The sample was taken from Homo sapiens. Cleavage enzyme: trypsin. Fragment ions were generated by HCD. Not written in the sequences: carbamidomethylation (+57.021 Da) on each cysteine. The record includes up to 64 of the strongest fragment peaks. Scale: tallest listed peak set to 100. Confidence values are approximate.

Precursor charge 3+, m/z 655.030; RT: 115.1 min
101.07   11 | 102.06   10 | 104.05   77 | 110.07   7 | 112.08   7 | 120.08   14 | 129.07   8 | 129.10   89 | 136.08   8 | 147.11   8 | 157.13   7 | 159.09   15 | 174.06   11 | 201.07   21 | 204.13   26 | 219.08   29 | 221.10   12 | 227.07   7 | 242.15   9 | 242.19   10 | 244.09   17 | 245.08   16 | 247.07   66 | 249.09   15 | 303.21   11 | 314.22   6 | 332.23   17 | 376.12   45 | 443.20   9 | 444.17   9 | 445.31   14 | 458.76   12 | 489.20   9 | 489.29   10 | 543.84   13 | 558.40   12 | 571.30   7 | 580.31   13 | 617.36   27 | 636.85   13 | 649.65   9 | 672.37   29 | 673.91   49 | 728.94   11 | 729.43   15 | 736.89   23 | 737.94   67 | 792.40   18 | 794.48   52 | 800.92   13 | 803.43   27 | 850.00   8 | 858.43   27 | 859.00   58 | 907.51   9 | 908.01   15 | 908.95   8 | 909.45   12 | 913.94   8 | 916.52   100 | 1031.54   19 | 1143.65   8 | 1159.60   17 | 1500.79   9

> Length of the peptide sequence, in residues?
The peptide has 17 residues.

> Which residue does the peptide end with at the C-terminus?
K, that is, lysine.

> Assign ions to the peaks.
  147.11 y1 +K
  204.13 y2 +G
  332.23 y3 +K
  445.31 y4 +L
  558.40 y5 +L
  543.84 y10^2
  617.36 y11^2 +F
  673.91 y12^2 +L
  737.94 y13^2 +Q
  794.48 y14^2 +L
  859.00 y15^2 +E
  916.52 y16^2 +D
  247.07 b2 +MD
  376.12 b3 +E
  489.20 b4 +L
  129.10 y1-H2O
  314.22 y3-H2O
  728.94 y13-H2O^2
  729.43 y13-NH3^2
  850.00 y15-H2O^2
  907.51 y16-H2O^2
  908.01 y16-NH3^2
  219.08 a2
  227.07 internal-DE-H2O
  242.15 internal-LQ
  242.19 internal-LK
  245.08 internal-DE
  101.07 Q immonium
  102.06 E immonium
  104.05 M immonium
  120.08 F immonium

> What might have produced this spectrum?
MDELQLFRGDTVLLKGK
Est. probability: 99%

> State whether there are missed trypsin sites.
2 missed, following R8 and K15.

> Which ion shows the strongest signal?
The ion at m/z 916.52 is y16^2, corresponding to the last 16 residues (DELQLFRGDTVLLKGK), charge 2+.